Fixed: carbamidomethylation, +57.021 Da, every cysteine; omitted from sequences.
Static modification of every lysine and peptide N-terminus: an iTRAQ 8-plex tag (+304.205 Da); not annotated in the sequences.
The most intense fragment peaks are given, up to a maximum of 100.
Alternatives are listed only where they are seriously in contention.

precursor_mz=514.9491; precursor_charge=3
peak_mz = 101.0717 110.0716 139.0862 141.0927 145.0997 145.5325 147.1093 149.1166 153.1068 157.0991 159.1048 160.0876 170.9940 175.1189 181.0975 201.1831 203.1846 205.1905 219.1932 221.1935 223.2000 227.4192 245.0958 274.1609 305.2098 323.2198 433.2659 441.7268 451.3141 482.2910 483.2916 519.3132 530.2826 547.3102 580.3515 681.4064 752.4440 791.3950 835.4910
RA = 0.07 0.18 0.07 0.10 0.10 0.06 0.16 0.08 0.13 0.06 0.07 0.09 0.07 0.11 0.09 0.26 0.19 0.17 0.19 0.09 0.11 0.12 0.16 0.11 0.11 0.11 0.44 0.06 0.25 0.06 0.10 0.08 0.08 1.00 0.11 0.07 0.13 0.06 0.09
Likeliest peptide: QNPM[Oxidation]ATEK
Confidence: almost certain, 99%
Mods: oxidation on M4 | Elemental formula: C51[13C]14H111N17[15N]2O21S | Precursor error: -5.1 ppm | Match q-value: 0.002 | Stretches of unproven order: P3-M4
Peak identities: tag ion 305.2098, b1 433.2659, y5-NH3++ 441.7268, y1 451.3141, a2 519.3132, b2-NH3 530.2826, b2 547.3102, y2 580.3515, y3 681.4064, y4 752.4440, b4 791.3950

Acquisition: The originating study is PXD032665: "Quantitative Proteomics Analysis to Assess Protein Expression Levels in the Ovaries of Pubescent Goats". Species: Capra hircus. Experimental condition: strain: Anhui white goat; material: ovary; itraq mix: prepubertal and pubertal ovaries. Peptides were generated by digestion with trypsin. The mass spectrometer used for acquisition was Q Exactive HF.